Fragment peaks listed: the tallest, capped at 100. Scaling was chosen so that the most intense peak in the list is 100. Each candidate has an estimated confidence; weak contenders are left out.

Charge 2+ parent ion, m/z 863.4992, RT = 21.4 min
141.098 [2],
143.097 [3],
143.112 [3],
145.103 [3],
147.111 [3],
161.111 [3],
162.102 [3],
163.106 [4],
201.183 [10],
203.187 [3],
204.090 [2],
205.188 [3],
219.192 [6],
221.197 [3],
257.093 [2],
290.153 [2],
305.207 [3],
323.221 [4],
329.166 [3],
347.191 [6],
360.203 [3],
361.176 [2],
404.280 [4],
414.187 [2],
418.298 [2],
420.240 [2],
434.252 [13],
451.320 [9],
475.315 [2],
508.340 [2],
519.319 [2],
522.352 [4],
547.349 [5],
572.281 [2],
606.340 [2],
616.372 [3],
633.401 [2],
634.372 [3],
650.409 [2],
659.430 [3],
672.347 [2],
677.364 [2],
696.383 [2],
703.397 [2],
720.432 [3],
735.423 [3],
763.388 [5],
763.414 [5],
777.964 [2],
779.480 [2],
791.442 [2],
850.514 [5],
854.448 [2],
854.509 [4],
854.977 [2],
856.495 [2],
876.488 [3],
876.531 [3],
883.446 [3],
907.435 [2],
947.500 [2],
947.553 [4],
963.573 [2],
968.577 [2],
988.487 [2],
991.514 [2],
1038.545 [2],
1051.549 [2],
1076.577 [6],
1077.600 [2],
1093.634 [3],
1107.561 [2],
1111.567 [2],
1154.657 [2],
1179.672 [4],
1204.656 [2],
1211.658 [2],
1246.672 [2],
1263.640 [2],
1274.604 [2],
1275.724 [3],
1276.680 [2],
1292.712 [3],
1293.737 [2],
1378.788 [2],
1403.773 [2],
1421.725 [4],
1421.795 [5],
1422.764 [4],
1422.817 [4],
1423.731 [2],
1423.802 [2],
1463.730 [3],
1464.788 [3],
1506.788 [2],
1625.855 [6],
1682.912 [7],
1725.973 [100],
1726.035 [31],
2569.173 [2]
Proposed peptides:
- (+304.21)-ELSEIAEQAK(+304.21) - confident, 99%
PTMs: an iTRAQ 8-plex tag on the N-terminus and an iTRAQ 8-plex tag on K10 | Molecular formula: C61[13C]14H128N18[15N]2O25 | Calculated mass: 1724.9770 Da | Bond coverage: 9 of 9 | Neutral mass: 1724.984 Da
What each peak is: {"b(1)": 434.25, "y(1)": 451.32, "y(2)": 522.35, "b(2)": 547.35, "b(3)-18": 616.37, "b(3)": 634.37, "y(3)": 650.41, "a(4)": 735.42, "b(4)": 763.41, "p-17^2+": 854.98, "b(5)": 876.49, "b(6)": 947.55, "y(6)": 963.57, "b(7)": 1076.58, "y(8)": 1179.67, "b(8)": 1204.66, "y(9)-17": 1275.72, "y(9)": 1292.71, "p": 1725.97}

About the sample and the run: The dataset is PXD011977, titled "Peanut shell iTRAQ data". The sample analysed here came from Arachis hypogaea. Sample details: run type: fraction series; material: shell; extract: high-pH reversed-phase peptide fraction; itraq channels: mixed treatment conditions. Enzyme used for proteolysis: trypsin. Spectra from TripleTOF 5600.